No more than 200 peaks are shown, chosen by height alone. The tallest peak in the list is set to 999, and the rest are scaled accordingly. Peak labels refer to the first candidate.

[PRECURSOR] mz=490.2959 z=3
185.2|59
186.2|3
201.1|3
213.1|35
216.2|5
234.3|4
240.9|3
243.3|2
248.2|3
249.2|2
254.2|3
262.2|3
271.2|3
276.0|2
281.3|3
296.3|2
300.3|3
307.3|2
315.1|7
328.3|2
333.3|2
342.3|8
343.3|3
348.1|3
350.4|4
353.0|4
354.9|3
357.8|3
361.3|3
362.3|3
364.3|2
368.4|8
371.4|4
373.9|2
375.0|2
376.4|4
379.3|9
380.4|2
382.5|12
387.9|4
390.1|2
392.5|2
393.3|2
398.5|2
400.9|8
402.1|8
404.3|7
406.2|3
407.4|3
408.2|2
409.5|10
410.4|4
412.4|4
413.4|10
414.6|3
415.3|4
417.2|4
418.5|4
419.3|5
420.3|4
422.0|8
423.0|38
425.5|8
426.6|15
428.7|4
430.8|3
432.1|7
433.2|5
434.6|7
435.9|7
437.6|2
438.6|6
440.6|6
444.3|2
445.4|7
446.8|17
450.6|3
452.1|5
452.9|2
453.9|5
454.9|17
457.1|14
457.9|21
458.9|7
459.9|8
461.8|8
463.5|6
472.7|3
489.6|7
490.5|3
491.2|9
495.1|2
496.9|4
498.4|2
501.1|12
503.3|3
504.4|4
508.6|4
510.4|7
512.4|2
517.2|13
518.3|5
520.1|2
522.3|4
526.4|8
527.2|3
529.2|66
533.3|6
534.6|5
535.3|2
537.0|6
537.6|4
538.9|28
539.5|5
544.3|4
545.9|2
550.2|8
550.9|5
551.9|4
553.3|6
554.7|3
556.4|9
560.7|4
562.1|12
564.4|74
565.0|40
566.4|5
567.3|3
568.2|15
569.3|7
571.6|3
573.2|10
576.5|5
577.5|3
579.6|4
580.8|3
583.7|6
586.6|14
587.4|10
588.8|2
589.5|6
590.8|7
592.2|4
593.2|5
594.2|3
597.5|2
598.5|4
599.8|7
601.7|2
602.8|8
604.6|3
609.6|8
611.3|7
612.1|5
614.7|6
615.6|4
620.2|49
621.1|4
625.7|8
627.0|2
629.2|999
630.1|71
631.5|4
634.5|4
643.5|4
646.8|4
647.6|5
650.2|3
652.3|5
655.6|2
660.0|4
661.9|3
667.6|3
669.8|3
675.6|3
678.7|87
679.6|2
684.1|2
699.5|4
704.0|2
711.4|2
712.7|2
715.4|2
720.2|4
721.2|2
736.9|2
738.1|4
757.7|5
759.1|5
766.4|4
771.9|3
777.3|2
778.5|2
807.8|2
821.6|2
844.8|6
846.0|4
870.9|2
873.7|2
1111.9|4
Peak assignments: 423.0: y8(2+) | 529.2: y10(2+) +LV | 564.4: y11(2+) +A | 678.7: y13(2+) +VE | 213.1: b2 +LV | 185.2: a2 | 629.2: y6 or y12(2+)
Peptide call: LVEALVSKPNIASK
Assignment confidence: 90%
Elemental formula: C66H117N17O20; Precursor error: -0.1 ppm; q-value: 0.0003; Protein match: AAA family ATPase (FQA18_01030, A0A558GFD4); Protein positions: 202-215; Protein's organism: Haloferax volcanii; Precursor neutral mass: 1467.866 Da; Residues whose order the peaks leave open: L5-V6, S7-K14

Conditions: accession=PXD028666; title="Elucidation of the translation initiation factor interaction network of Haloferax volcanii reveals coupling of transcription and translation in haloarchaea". This sample is of Haloferax volcanii origin. The sample: material: cytoplasmic extract, nickel affinity eluate; extract: His6-tag co-affinity isolation, tryptic digest. The proteins underwent trypsin digestion. Spectra from LTQ Orbitrap Velos, fragmentation method CID. MS2 resolution: low (0.5 m/z tolerance).